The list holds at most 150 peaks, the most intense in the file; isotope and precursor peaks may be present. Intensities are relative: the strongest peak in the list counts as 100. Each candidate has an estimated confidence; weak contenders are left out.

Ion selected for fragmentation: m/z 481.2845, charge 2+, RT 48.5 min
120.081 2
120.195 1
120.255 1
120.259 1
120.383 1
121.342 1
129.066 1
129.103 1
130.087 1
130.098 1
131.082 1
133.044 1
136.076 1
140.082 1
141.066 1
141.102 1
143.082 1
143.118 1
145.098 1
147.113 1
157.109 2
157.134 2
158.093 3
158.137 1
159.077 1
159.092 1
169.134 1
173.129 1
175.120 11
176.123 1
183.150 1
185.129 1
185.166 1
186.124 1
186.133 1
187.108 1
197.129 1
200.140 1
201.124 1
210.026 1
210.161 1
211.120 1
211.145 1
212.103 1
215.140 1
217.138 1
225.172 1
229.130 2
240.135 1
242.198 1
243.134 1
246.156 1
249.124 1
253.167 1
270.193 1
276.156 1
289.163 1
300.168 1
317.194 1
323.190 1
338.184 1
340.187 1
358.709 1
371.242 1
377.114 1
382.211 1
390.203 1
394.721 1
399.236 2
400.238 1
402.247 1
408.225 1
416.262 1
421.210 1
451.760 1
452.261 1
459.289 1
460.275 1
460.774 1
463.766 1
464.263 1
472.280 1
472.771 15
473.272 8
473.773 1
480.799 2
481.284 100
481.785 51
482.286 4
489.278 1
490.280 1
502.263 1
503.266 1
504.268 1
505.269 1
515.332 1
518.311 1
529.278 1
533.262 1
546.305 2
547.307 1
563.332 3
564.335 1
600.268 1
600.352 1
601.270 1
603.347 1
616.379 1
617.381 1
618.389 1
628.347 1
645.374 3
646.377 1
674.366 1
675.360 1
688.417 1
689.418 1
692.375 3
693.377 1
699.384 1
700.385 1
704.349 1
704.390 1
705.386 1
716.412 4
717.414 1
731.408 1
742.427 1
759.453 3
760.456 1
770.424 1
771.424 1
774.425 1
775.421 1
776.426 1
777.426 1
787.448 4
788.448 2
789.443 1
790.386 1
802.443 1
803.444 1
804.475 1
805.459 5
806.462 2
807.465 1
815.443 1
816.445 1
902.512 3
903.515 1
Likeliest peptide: RLEFVAAR, confident
Molecular formula: C43H72N14O11; Theoretical neutral mass: 960.5505 Da; Share of listed intensity explained: 86%; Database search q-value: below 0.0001; Species: Homo sapiens; Order not shown by the fragments: none
Interpreted peaks:
ion	m/z
y1	175.120
y2	246.156
y3	317.194
y4	416.262
y5	563.332
y6	692.375
y7	805.459
b2	270.193
b3	399.236
b4	546.305
b5	645.374
b5²⁺	323.190
b6	716.412
b6²⁺	358.709
b7	787.448
y1-H2O	157.109
y1-NH3	158.093
y2-NH3	229.130
y3-NH3	300.168
y6-H2O	674.366
y7-NH3²⁺	394.721
b2-NH3	253.167
b3-NH3	382.211
b4-NH3	529.278
b5-NH3	628.347
b6-NH3	699.384
b7-NH3	770.424
a2	242.198
a3	371.242
a4	518.311
a5	617.381
a6	688.417
a7	759.453
precursor-H2O²⁺	472.280
precursor-NH3²⁺	472.771
precursor²⁺	481.284
AA internal	143.082
LE-CO internal	215.140
LE internal	243.134
LEF internal	390.203
imm. F	120.081
y1 iso1	176.123
b3 iso1	400.238
precursor-NH3²⁺ iso1	473.272
precursor-NH3²⁺ iso2	473.773
precursor²⁺ iso1	481.785
precursor²⁺ iso2	482.286
b4 iso1	547.307
y5 iso1	564.335
a5 iso1	618.389
b5 iso1	646.377
a6 iso1	689.418
y6 iso1	693.377
b6-NH3 iso1	700.385
b6 iso1	717.414
a7 iso1	760.456
b7-NH3 iso1	771.424
b7 iso1	788.448
y7 iso1	806.462
y7 iso2	807.465

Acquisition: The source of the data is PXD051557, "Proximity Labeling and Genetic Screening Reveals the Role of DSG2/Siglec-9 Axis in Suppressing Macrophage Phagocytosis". The sample was obtained from Homo sapiens. Sample conditions: strain: A375 melanoma cell line; material: cells; extract: streptavidin enrichment of biotinylated proteins. The proteins were cleaved with trypsin. These are HCD spectra acquired on Q Exactive.